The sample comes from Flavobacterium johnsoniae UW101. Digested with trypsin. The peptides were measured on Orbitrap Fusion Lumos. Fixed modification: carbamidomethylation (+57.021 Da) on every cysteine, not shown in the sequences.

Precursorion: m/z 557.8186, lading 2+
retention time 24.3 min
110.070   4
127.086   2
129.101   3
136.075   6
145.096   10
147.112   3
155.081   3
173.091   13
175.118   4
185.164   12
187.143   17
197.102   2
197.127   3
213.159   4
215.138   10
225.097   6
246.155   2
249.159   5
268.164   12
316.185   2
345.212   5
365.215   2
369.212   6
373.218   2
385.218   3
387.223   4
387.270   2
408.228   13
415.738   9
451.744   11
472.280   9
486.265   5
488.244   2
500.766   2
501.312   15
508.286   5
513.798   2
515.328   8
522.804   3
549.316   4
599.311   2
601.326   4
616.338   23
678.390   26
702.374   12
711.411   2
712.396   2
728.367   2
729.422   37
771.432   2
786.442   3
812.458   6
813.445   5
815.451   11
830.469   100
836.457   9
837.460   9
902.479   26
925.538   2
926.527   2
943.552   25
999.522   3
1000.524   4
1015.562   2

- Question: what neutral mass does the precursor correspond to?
  Result 1113.623 Da; calc: (m/z − 1.00728) × 2.

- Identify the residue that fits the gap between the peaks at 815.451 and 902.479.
  The gap is 87.028, which matches serine (S), residue mass 87.032.

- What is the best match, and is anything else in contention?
  VLSHYQIVR - confident

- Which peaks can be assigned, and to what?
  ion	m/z
y5	678.390
y7	902.479
y6(2+)	408.228
a2	185.164
y7(2+)	451.744
y6	815.451
y4	515.328
Imm-Y	136.075
y8(2+)	508.286
y1	175.118
Imm-H	110.070
b2	213.159
y8	1015.562
y3	387.270
b6	728.367

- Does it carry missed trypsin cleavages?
  It has none.

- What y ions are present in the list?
  y1, y3, y4, y5, y6, y7 and y8.

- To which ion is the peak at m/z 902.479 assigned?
  Identity of m/z 902.479: y7 - the last 7 residues (SHYQIVR), charge 1+.